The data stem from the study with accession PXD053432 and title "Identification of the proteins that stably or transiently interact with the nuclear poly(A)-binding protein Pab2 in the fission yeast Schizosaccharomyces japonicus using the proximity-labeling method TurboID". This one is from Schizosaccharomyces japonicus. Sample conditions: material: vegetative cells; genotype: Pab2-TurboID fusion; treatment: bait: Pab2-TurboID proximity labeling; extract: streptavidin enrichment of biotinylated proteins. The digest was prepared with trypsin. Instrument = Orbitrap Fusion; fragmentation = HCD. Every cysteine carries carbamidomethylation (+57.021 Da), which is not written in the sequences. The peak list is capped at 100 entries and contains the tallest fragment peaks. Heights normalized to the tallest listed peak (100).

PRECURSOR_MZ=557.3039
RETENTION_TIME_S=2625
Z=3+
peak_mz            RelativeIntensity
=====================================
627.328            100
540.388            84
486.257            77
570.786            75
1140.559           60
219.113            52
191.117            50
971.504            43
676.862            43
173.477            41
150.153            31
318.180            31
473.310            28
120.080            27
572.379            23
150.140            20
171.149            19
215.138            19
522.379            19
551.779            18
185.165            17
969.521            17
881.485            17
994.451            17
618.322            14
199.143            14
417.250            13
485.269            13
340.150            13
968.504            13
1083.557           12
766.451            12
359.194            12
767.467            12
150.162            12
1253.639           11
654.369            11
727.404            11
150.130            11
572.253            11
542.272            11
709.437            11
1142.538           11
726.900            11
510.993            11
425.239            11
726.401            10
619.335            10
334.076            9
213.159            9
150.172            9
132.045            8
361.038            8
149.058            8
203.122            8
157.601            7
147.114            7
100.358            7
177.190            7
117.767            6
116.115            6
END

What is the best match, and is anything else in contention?
AFVVIGDSDGHVGLGVK, probability 99%

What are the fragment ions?
120.080  Imm-F
147.114  y(1)
171.149  internal-VV-CO
185.165  internal-VI-CO
191.117  a(2)
199.143  internal-VV
213.159  internal-VI
219.113  b(2)
318.180  b(3)
417.250  b(4)
473.310  y(5)
542.272  y(11)²⁺
570.786  y(12)²⁺
572.379  y(6)
618.322  y(13)-H2O²⁺
627.328  y(13)²⁺
676.862  y(14)²⁺
709.437  y(7)
726.401  y(15)²⁺
726.900  y(15)²⁺+i
727.404  y(15)²⁺+2i
766.451  y(8)
881.485  y(9)
968.504  y(10)
1083.557  y(11)
1140.559  y(12)
1253.639  y(13)

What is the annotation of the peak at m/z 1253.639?
m/z 1253.639: y(13), the last 13 residues (IGDSDGHVGLGVK), charge 1+.

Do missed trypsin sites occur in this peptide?
No missed cleavages.

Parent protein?
Small ribosomal subunit protein uS5 (rps2, B6K6X5), residues 95 to 111.

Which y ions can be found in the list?
y1, y5, y6, y7, y8, y9, y10, y11, y12, y13, y14 and y15.